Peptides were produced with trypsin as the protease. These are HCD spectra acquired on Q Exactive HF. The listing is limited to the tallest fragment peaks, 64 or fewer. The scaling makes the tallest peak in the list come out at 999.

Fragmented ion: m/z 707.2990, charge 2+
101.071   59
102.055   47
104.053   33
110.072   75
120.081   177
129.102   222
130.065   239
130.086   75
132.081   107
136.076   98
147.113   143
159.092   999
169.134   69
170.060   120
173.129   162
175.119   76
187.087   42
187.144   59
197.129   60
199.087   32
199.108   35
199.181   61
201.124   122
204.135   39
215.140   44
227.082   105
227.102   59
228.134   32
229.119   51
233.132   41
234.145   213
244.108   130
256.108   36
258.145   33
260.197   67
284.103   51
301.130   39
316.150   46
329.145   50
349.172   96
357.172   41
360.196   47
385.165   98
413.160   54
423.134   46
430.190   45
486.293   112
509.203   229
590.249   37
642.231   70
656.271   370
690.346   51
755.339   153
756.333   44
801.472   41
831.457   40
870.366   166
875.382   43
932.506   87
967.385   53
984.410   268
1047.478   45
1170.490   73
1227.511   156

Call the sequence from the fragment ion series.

The precursor sits at m/z 707.2990 with charge 2+, so the neutral mass is 1412.583 Da.

The y ions, taken from the C-terminus, build up from water plus a proton (19.018):
y1 147.113: +128.095 = K
y2 234.145: +87.032 = S
y3 349.172: +115.027 = D
y4 509.203: +160.031 = C(+57.02)
y5 656.271: +147.068 = F
y6 755.339: +99.068 = V
y7 870.366: +115.027 = D
y8 984.410: +114.044 = N
y9 1170.490: +186.080 = W
y10 1227.511: +57.021 = G
Intact peptide (MH+) less the final y ion: 186.08 = W

Start at 1.007 (a proton) and follow the b series from the N-terminus:
b2 244.108: +243.101 = a gap consistent with D + Q, or E + N, or G + W
b3 430.190: +186.082 = W

The matched peptide reads WGWNDVFC[+57.0215]DSK and has a calculated mass of 1412.582 Da.

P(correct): 99%
Labelled peaks:
  120.081 imm. F
  129.102 y1-H2O
  130.086 y1-NH3
  147.113 y1
  159.092 imm. W
  234.145 y2
  244.108 b2
  301.130 int(WN)
  329.145 int(NDV)
  349.172 y3
  423.134 int(FC[+57.0215]D)
  430.190 b3
  509.203 y4
  642.231 b5-NH3
  656.271 y5
  755.339 y6
  870.366 y7
  967.385 y8-NH3
  984.410 y8
  1170.490 y9
  1227.511 y10